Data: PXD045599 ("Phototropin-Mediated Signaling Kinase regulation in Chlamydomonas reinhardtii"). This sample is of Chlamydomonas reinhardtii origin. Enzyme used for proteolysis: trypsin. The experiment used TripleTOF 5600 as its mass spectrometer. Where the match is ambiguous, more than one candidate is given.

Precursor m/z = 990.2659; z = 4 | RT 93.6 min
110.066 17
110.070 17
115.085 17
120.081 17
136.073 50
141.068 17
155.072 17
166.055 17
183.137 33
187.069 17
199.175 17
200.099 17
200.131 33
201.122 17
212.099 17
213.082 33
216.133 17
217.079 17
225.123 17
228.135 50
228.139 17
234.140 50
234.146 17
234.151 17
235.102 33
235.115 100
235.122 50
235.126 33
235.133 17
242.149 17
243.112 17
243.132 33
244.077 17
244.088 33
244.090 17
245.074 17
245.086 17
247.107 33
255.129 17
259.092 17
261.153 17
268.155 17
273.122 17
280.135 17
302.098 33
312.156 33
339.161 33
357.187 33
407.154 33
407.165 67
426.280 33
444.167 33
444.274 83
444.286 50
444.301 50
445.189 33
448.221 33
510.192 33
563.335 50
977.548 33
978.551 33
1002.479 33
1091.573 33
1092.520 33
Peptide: ADEGAQYDQLIEINLSELEPHVNGPFTPDLAHPLSK
Match confidence: about even
Measured neutral mass: 3957.034 Da
Assignments: 234.146 is y2, 444.286 is y4, 977.548 is y9, 187.069 is b2, 444.167 is b5, 216.133 is y2-H2O, 426.280 is y4-H2O, 563.335 is y5-H2O, 110.070 is imm(H), 120.081 is imm(F), 978.551 is y9 iso1